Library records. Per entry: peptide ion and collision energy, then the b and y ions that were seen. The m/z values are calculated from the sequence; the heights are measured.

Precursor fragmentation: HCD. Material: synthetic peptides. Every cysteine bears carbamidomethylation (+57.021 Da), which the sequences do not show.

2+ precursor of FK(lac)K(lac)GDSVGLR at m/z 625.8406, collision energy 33
175.12 [65] y1
288.20 [18] y2
345.22 [12] y3
348.19 [23] b2
404.20 [3] b6^2
531.32 [25] y5
548.31 [7] b3
552.31 [10] y9^2
605.33 [5] b4
646.35 [6] y6
703.37 [65] y7
807.39 [17] b6
903.49 [100] y8
1103.61 [6] y9

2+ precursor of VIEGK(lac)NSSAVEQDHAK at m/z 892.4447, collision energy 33
147.11 [6] y1
213.16 [53] b2
218.15 [8] y2
342.20 [11] b3
355.21 [39] y3
470.24 [22] y4
598.29 [29] y5
721.85 [8] y13^2
727.34 [34] y6
826.41 [28] y7
897.44 [30] y8
984.47 [49] y9
1071.51 [59] y10
1185.55 [100] y11
1385.67 [10] y12
1442.69 [38] y13
1571.73 [26] y14

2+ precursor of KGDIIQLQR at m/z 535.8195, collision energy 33
175.12 [15] y1
186.12 [5] b2
301.15 [17] b3
303.18 [7] y2
414.23 [10] b4
416.26 [11] y3
544.32 [30] y4
655.38 [3] b6
657.40 [46] y5
768.46 [3] b7
770.49 [31] y6
885.52 [25] y7
896.52 [2] b8
942.54 [100] y8

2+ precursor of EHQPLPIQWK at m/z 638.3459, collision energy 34
147.11 [10] y1
267.11 [100] b2
303.16 [1] b5^2
333.19 [21] y2
336.20 [2] y5^2
351.68 [3] b6^2
395.17 [67] b3
461.25 [16] y3
492.22 [1] b4
573.82 [1] y9^2
574.33 [4] y4
605.30 [8] b5
671.39 [70] y5
702.36 [1] b6
784.47 [8] y6
815.44 [4] b7
881.52 [79] y7
943.50 [4] b8
1009.58 [2] y8
1129.58 [1] b9